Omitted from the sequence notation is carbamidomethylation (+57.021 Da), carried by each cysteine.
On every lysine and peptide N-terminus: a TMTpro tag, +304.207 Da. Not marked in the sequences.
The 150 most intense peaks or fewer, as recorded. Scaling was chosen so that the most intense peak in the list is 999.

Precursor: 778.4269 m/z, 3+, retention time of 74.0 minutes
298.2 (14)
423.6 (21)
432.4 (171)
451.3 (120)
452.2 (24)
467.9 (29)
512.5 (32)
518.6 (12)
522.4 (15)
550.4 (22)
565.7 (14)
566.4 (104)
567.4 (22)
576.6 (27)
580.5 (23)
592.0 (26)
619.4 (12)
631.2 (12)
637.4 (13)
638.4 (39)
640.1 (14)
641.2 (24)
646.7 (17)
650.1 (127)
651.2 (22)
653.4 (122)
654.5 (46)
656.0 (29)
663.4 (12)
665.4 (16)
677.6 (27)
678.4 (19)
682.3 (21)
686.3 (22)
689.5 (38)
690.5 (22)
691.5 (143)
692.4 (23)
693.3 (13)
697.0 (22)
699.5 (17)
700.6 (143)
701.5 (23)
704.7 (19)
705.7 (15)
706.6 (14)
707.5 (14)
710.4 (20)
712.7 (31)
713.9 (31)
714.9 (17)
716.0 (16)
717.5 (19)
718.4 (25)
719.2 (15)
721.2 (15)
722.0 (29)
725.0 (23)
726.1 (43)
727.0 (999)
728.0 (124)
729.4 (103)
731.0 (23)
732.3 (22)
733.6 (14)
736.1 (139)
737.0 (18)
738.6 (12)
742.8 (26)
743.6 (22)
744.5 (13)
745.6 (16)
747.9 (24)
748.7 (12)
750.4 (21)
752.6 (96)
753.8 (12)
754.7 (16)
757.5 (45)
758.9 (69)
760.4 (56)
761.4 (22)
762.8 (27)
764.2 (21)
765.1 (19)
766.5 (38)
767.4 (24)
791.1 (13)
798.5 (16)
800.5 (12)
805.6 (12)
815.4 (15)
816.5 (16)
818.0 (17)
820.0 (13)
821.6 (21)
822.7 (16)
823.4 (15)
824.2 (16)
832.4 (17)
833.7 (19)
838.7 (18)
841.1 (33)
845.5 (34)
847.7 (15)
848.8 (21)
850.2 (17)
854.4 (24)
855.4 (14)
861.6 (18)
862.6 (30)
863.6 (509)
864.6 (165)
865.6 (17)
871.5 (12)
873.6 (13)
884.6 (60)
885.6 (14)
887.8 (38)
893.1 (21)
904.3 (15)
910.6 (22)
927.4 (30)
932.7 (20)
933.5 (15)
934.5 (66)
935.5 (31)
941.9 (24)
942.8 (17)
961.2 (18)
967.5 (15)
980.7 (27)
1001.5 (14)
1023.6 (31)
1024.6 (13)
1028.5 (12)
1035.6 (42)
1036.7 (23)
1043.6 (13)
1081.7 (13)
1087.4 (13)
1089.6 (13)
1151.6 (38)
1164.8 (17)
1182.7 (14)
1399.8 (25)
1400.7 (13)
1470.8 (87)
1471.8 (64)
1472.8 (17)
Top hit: EGFSGQIQFTAPLSDK, high, 99%
Elemental formula: C93[13C]14H167N21[15N]4O32
Monoisotopic mass: 2332.2560 Da
Mass error: +1.2 ppm
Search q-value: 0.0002
Source protein: Synemin (SYNM, O15061)
Precursor neutral mass: 2332.259 Da
Annotation: y1 451.3 | y2 566.4 | y3 653.4 | y4 766.5 | y5 863.6 | y5²⁺ 432.4 | y6 934.5 | y7 1035.6 | y8²⁺ 592.0 | y9²⁺ 656.0 | b3 638.4 | b6 910.6 | b7 1023.6 | b8 1151.6 | b9²⁺ 650.1 | b10 1399.8 | b10²⁺ 700.6 | b11 1470.8 | b11²⁺ 736.1 | b14²⁺ 884.6 | b10-H2O²⁺ 691.5 | b11-H2O²⁺ 727.0 | y1 isotope 452.2 | y3 isotope 654.5 | y5 isotope 864.6 | y6 isotope 935.5 | b7 isotope 1024.6 | y7 isotope 1036.7 | b10 isotope 1400.7 | b11 isotope 1471.8

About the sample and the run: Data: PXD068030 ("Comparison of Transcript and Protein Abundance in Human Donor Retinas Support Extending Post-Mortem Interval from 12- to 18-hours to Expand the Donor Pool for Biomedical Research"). Source organism: Homo sapiens. Recorded for this sample: material: retina (macular punch inferior to fovea); mixed in multiplex: post-mortem interval 12 h and 18 h, 7 donors; fraction: high pH fraction 29% acetonitrile. The proteins were cleaved with trypsin. Measured on Orbitrap Eclipse (CID). Low-resolution MS/MS; allow 0.5 m/z on fragment masses.